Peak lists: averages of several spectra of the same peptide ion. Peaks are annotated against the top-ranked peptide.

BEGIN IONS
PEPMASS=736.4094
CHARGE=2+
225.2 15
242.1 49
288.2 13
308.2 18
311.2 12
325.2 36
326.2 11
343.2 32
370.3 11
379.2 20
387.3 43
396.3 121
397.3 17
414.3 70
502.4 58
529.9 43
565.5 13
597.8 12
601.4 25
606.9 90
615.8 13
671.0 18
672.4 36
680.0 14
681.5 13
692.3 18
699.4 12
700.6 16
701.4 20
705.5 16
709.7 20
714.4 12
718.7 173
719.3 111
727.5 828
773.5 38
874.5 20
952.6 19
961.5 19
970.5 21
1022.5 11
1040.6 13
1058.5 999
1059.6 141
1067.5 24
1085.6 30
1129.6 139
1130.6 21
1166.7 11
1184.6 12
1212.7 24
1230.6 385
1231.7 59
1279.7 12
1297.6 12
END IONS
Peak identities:
y2	288.2
y3	387.3
y4	502.4
y5	601.4
y6	672.4
y7	773.5
y8	874.5
y10	1058.5
y10 2+	529.9
y11	1129.6
y12	1230.6
b2	242.1
b3	343.2
b4	414.3
b7	699.4
b10	970.5
b11	1085.6
b12	1184.6
y12-H2O	1212.7
y12-H2O 2+	606.9
b3-H2O	325.2
b4-H2O	396.3
b11-H2O	1067.5
p-H2O 2+	727.5
y10 isotope	1059.6
y11 isotope	1130.6
y12 isotope	1231.7
Match: IQTAPSTTAVDVLR - 99%
Chemical formula: C63H110N18O22; Calculated mass: 1470.8042 Da; Protein match: DNA-directed RNA polymerases I and III subunit RPAC2 (rpc19, Q09177); Protein positions: 79-92; Protein's organism: Schizosaccharomyces pombe; Stretches of unproven order: I1-Q2, P5-S6, L13-R14

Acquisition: The sample derives from Schizosaccharomyces pombe. The data were collected using CID fragmentation. Fragment tolerance: 0.5 m/z.